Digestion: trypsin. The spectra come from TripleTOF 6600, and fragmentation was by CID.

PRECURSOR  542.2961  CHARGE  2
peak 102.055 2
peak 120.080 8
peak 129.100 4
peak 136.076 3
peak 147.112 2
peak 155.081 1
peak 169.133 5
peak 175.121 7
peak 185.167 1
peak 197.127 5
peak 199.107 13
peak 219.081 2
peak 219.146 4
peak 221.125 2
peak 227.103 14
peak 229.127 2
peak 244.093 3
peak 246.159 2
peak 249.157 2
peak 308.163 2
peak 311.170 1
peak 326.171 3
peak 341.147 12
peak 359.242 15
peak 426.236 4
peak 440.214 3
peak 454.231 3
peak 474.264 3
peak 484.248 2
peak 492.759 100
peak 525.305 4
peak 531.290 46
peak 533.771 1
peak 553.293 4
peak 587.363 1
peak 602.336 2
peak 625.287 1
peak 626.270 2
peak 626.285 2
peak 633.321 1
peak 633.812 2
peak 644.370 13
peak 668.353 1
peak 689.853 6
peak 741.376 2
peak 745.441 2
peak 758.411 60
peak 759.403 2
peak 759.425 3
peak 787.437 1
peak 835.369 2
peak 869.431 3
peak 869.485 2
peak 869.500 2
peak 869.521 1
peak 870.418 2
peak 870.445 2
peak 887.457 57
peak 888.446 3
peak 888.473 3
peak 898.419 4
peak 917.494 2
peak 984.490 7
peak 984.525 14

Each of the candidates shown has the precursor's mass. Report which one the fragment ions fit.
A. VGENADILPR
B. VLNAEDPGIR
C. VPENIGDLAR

C, peptide VPENIGDLAR. Looking at matched b and y ions, we get 3 for A, 3 for B and 14 for C.

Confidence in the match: 0.99
Peak identities: 175.121 [y1 +R] | 246.159 [y2 +A] | 359.242 [y3 +L] | 474.264 [y4 +D] | 531.290 [y5 +G] | 644.370 [y6 +I] | 758.411 [y7 +N] | 887.457 [y8 +E] | 984.525 [y9 +P] | 492.759 [y9++] | 197.127 [b2 +VP] | 326.171 [b3 +E] | 440.214 [b4 +N] | 553.293 [b5 +I] | 229.127 [y2-NH3] | 741.376 [y7-NH3] | 869.431 [y8-H2O] | 870.418 [y8-NH3] | 484.248 [y9-NH3++] | 308.163 [b3-H2O] | 169.133 [a2] | 525.305 [a5] | 533.771 [precursor-NH3++] | 199.107 [int(PE-CO)] | 227.103 [int(PE)] | 244.093 [int(EN)] | 341.147 [int(PEN)] | 454.231 [int(PENI)] | 102.055 [immonium E]